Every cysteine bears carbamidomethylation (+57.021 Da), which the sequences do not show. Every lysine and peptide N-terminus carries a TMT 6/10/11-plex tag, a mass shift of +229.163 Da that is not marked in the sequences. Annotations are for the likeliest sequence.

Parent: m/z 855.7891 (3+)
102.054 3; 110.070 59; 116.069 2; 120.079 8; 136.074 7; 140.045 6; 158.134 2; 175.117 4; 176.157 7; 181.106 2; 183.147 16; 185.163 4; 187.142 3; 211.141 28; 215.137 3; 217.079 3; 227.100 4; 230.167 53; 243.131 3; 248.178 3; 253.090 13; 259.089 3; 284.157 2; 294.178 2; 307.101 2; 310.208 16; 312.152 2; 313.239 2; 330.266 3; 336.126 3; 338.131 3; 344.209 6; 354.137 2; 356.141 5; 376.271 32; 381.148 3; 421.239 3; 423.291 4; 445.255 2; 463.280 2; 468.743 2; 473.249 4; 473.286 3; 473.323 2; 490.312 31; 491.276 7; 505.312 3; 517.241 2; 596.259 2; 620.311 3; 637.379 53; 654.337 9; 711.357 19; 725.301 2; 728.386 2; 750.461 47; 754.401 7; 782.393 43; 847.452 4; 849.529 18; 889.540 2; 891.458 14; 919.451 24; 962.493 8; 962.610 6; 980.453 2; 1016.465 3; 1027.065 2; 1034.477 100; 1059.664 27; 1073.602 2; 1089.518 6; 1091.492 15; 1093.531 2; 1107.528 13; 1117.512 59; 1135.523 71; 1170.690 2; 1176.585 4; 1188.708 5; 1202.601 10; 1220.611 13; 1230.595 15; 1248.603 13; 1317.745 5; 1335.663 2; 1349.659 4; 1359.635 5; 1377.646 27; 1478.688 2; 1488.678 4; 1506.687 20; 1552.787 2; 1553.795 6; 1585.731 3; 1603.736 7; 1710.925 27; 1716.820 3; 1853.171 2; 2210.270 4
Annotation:
y1 +K: 376.271
y2 +N: 490.312
y3 +F: 637.379
y4 +I: 750.461
y5 +V: 849.529
y6 +L: 962.610
y7 +P: 1059.664
y8 +E: 1188.708
y9 +E: 1317.745
b1 +N: 344.209
b2 +F: 491.276
b3 +Y: 654.337
b4 +G: 711.357
b5 +A: 782.393
b6 +H: 919.451
b7 +D: 1034.477
b8 +T: 1135.523
b9 +I: 1248.603
b10 +E: 1377.646
b11 +E: 1506.687
b12 +P: 1603.736
b13 +L: 1716.820
y2-NH3: 473.286
y8-H2O: 1170.690
b7-H2O: 1016.465
b8-H2O: 1117.512
b9-H2O: 1230.595
b10-H2O: 1359.635
b11-H2O: 1488.678
b12-H2O: 1585.731
a2: 463.280
a5: 754.401
a6: 891.458
a8: 1107.528
a9: 1220.611
a10: 1349.659
a11: 1478.688
internal-PL-CO: 183.147
internal-TI-CO: 187.142
internal-PL: 211.141
internal-TI: 215.137
internal-DT: 217.079
internal-EP: 227.100
internal-IE: 243.131
internal-HD: 253.090
internal-EE: 259.089
internal-PLV: 310.208
internal-HDT-H2O: 336.126
internal-EEP-H2O: 338.131
internal-HDT: 354.137
internal-EEP: 356.141
internal-GAHD: 381.148
internal-PLVI: 423.291
E immonium: 102.054
H immonium: 110.070
F immonium: 120.079
Y immonium: 136.074
tag ion: 230.167
Peptide: NFYGAHDTIEEPLVIFNK (99%)
Mods: only the fixed ones
Chemical formula: C114[13C]8H183N25[15N]2O33
Calculated mass: 2564.3681 Da
Precursor mass error: -8.8 ppm
Bond coverage: 17 of 17
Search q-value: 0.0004
Measured neutral mass: 2564.345 Da

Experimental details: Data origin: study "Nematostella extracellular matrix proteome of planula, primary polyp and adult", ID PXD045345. Sample from Nematostella vectensis. Recorded for this sample: material: decellularized mesoglea (extracellular matrix). Enzymatic digestion was performed using trypsin. Acquired on Q Exactive.